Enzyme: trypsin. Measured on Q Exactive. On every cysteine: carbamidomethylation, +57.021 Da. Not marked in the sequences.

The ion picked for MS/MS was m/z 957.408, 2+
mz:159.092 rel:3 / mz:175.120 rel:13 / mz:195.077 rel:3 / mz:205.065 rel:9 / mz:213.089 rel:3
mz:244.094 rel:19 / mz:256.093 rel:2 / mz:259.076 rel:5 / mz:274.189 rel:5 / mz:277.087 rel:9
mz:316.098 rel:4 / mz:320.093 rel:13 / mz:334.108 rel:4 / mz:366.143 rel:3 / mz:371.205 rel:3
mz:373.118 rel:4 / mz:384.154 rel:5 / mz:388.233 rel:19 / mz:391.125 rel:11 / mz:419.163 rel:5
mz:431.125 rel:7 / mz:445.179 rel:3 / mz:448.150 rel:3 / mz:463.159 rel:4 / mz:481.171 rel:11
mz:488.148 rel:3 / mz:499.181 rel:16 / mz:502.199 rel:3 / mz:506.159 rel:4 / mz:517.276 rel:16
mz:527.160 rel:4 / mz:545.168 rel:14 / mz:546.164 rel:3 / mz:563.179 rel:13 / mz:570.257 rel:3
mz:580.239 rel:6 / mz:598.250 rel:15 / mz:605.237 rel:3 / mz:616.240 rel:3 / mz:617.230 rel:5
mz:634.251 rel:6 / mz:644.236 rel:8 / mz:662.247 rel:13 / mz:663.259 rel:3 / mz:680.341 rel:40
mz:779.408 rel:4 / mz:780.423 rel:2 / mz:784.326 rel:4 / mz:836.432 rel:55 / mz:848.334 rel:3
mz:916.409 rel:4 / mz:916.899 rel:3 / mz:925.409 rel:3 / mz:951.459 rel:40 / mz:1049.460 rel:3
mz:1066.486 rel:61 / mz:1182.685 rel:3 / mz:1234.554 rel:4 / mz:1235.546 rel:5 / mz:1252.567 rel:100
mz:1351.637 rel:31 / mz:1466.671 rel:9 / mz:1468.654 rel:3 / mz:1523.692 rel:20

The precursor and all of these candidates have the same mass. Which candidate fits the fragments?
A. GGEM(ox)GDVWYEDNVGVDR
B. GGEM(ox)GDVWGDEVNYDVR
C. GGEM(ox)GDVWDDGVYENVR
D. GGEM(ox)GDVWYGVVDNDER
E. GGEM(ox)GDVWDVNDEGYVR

C; GGEM(ox)GDVWDDGVYENVR. The b and y ion matches total 12 for A, 13 for B, 18 for C, 12 for D and 14 for E.

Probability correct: 99%
Peak labels:
1252.567: y10
1066.486: y9
836.432: y7
951.459: y8
680.341: y5
1351.637: y11
1523.692: y13
244.094: b3
388.233: y3
517.276: y4
499.181: b6-CH4SO
598.250: b7-CH4SO
545.168: b6-H2O
175.120: y1
563.179: b6
662.247: b7
320.093: int(M(ox)GD)
1466.671: y12
277.087: int(EM(ox))
205.065: int(M(ox)G)
644.236: b7-H2O
634.251: a7
259.076: int(EM(ox)-H2O)
274.189: y2
1235.546: y10-NH3
384.154: b5-CH4SO
419.163: int(M(ox)GDV)
779.408: y6
1234.554: y10-H2O
316.098: int(GEM(ox)-H2O)
334.108: int(GEM(ox))
784.326: b8-CH4SO
373.118: b4-H2O
848.334: b8
1049.460: y9-NH3
371.205: y3-NH3
448.150: b5
925.409: precursor-CH4SO++
159.092: Imm-W